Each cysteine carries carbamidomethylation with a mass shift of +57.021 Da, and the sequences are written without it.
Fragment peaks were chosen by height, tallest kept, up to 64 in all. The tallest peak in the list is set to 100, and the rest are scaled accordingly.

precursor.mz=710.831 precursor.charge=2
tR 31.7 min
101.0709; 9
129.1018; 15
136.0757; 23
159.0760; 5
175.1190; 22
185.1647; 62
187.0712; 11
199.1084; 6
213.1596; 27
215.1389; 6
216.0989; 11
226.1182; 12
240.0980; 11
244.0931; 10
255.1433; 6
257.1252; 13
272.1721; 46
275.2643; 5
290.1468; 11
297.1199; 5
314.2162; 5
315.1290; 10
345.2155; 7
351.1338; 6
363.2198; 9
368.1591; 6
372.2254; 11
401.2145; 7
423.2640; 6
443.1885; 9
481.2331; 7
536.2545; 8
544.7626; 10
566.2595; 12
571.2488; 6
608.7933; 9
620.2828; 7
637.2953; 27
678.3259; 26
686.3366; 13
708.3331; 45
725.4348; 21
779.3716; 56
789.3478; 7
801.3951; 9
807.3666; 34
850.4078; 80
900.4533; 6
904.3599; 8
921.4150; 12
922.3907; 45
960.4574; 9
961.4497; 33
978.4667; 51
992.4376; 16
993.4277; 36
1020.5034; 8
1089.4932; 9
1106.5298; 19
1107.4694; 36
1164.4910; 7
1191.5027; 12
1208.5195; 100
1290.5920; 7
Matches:
- ADQQQAAAAFEDR (prob. 90%)
Modified residues: none | Calculated monoisotopic mass: 1419.6379 Da | Intensity explained: 38% | Protein: Surface antigen repeat-containing protein (TGME49_213392, S8GRL1)
Peak assignments: 175.1190 y1 +R, 290.1468 y2 +D, 566.2595 y4 +FE, 637.2953 y5 +A, 708.3331 y6 +A, 779.3716 y7 +A, 850.4078 y8 +A, 978.4667 y9 +Q, 1106.5298 y10 +Q, 187.0712 b2 +AD, 315.1290 b3 +Q, 443.1885 b4 +Q, 571.2488 b5 +Q, 960.4574 y9-H2O, 961.4497 y9-NH3, 1089.4932 y10-NH3, 544.7626 y10-H2O++, 608.7933 y11-H2O++, 297.1199 b3-H2O, 159.0760 a2, 101.0709 Q immonium

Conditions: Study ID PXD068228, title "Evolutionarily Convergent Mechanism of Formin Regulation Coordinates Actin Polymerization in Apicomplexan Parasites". The sample analysed here came from Toxoplasma gondii ME49. Conditions of this sample: strain: ME49; extract: in-gel tryptic digest. Cleaved with trypsin. What were the spectra measured on? Orbitrap Eclipse.